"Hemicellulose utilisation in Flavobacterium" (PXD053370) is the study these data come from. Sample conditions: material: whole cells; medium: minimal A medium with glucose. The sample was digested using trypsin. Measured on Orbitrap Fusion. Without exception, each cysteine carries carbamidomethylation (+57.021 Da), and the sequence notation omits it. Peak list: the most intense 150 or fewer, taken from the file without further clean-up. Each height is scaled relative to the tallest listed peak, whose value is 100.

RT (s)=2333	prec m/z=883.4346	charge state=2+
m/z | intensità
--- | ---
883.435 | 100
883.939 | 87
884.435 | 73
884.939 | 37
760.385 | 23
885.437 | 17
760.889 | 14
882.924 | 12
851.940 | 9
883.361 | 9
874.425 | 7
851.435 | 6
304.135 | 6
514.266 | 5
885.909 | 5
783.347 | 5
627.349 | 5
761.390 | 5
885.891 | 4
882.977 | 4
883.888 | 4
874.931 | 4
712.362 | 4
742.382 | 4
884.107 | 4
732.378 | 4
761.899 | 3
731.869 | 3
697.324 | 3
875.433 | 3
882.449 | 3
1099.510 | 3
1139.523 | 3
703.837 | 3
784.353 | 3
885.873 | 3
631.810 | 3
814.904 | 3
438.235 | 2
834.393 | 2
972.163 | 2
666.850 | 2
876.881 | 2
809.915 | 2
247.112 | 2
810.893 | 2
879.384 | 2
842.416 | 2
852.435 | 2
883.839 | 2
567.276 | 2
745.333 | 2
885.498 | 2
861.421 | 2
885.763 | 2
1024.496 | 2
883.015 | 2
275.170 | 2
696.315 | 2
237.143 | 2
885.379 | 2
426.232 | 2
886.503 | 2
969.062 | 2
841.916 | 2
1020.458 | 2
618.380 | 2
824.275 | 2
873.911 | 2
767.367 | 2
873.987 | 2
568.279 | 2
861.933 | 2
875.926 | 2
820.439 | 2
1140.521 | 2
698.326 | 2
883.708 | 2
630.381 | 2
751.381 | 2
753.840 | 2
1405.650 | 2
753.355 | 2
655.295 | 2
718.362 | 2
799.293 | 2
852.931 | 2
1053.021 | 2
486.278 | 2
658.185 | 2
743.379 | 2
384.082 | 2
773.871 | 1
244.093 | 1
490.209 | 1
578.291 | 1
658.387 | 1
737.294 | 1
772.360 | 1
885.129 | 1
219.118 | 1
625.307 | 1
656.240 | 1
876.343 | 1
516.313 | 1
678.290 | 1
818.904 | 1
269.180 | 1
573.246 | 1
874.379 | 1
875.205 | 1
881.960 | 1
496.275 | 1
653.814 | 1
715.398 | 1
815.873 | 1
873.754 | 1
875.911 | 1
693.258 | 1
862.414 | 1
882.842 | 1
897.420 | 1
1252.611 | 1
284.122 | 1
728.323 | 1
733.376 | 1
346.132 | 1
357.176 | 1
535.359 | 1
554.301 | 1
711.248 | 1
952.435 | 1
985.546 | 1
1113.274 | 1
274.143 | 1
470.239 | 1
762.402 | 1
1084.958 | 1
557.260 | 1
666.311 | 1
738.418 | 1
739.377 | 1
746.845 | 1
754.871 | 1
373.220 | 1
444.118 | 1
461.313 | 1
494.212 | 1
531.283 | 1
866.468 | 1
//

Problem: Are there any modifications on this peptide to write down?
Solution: The answer is yes: oxidation on M1.

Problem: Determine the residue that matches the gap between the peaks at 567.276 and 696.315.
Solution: Observed difference: 129.039. Matching residue: glutamate (E). Residue mass: 129.043.

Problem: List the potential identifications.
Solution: M[Oxidation]VGPIIDQLSEEYAGK (99%)

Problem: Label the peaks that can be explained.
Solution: 219.118 = a2, 247.112 = b2, 275.170 = y3, 304.135 = b3, 357.176 = int IDQ, 438.235 = y4, 514.266 = b5, 567.276 = y5, 627.349 = b6, 696.315 = y6, 731.869 = y13++, 732.378 = y13++ 13C, 742.382 = b7, 743.379 = b7 13C, 751.381 = y14-H2O++, 760.385 = y14++, 760.889 = y14++ 13C, 761.390 = y14++ 13C2, 783.347 = y7, 784.353 = y7 13C, 809.915 = y15++, 851.435 = precursor-CH4SO++, 851.940 = precursor-CH4SO++ 13C, 852.435 = precursor-CH4SO++ 13C2, 852.931 = precursor-CH4SO++ 13C3, 874.425 = precursor-H2O++, 874.931 = precursor-H2O++ 13C, 875.433 = precursor-H2O++ 13C2, 883.435 = precursor++, 1024.496 = y9, 1139.523 = y10, 1140.521 = y10 13C, 1252.611 = y11

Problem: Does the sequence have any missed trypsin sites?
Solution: It has none.